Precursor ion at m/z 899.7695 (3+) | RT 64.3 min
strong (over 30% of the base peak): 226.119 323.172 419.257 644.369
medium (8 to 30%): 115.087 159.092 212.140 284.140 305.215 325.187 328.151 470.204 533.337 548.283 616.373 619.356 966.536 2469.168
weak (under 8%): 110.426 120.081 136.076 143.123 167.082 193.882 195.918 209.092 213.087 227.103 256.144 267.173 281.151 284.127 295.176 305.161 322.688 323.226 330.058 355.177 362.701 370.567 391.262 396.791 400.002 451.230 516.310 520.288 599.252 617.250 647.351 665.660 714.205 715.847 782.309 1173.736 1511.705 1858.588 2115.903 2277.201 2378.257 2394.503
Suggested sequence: [+304.2071]-NPQPPQPQVPETPWADEGGSVY (tentative, 60%) or something else (tentative, 40%)
Neutral mass: 2696.287 Da
Peak annotations: 136.076: imm Y, 159.092: imm W, 281.151: y2, 305.215: intact tag, 323.172: internal PQP, 325.187: internal PQV, 328.151: internal PET, 355.177: internal PWA, 391.262: a1, 419.257: b1, 451.230: internal QPPQ, 470.204: internal PWAD, 516.310: b2, 548.283: internal PQPPQ, 616.373: a3, 644.369: b3, 647.351: internal PPQPQV, 966.536: b6

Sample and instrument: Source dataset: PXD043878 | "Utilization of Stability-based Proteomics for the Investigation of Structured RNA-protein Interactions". Taxon: Homo sapiens. The sample: strain: LNCaP; material: nuclear lysate. Cleavage enzyme: trypsin. Acquired on Orbitrap Exploris 480 with HCD.